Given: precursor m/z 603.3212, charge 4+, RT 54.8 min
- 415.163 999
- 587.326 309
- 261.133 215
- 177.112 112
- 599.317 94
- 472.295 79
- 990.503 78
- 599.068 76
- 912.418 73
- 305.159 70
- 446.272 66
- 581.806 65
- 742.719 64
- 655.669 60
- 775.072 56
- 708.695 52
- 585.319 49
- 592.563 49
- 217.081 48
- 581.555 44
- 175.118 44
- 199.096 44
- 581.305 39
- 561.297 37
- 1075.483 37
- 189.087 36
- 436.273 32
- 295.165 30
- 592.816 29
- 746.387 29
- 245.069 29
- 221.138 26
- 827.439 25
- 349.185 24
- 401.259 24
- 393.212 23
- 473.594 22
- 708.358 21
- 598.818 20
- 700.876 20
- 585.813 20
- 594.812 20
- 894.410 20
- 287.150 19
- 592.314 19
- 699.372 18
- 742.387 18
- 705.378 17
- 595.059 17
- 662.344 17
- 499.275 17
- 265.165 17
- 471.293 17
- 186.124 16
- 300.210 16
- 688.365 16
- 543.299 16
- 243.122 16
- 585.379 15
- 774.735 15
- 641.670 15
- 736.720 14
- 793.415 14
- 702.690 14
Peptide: APYRERVEFLRPSFTDGTIR (0.90)
Calculated mass: 2409.2553 Da
Precursor error: +0.2 ppm
Bond coverage: 7 of 19
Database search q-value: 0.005
Protein's organism: Homo sapiens
Measured neutral mass: 2409.256 Da
Matched peaks:
mz,ion
599.317,prec-NH3^4 isotope
599.068,prec-NH3^4
446.272,y4
655.669,b16^3
175.118,y1
561.297,y5
708.358,b18^3
598.818,prec-H2O^4
700.876,b11-NH3^2
705.378,y12^2
662.344,y6
186.124,y3-H2O^2
641.670,y16^3

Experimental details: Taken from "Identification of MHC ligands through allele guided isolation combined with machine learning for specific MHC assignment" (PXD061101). Taxonomy: Homo sapiens. Sample conditions: strain: LP-1; material: cell line MHC class I immunopeptides; extract: 50% acetonitrile C18 elution. Data were acquired on peptides that had not been treated with a protease. Instrument: Q Exactive, HCD.